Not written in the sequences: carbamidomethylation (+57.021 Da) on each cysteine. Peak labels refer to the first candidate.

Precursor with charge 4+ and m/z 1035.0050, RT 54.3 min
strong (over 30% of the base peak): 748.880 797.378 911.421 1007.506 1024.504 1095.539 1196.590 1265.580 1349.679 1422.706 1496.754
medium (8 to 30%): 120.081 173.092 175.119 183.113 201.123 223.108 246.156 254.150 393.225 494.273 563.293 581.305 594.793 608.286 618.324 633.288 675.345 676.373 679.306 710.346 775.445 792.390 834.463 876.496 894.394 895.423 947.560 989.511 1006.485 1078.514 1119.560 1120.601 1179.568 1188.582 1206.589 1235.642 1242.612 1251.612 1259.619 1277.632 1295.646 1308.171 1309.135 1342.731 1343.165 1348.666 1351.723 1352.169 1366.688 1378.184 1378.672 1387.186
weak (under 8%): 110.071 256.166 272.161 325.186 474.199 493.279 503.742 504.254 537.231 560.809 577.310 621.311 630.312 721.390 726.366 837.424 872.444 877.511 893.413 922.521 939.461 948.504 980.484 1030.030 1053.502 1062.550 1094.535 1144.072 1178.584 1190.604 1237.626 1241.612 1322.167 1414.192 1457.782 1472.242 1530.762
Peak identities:
537.231 y4
679.306 y6 +AA
792.390 y7 +I
939.461 y8 +F
1053.502 y9 +N
1265.580 y11 +PD
633.288 y11 2+
1378.672 y12 +L
1259.619 b23 2+
1295.646 b12-NH3
1422.706 b13-H2O
223.108 a2
120.081 F immonium
Candidate: SYPGPQLDILIDQGKEDEFLSDGQLLPDNFIAACTEK
Conf.: 60%
Competing matches: anything else - 40%
Precursor neutral mass: 4135.991 Da

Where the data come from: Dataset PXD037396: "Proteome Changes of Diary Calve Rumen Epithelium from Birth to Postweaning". The sample originates from Bos taurus. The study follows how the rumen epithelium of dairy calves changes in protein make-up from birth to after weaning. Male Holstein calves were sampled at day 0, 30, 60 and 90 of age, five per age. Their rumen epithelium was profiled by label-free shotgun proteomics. Conditions of this sample: strain: Holstein; material: rumen epithelium. Digestion protease: trypsin. Measured on Q Exactive HF (HCD).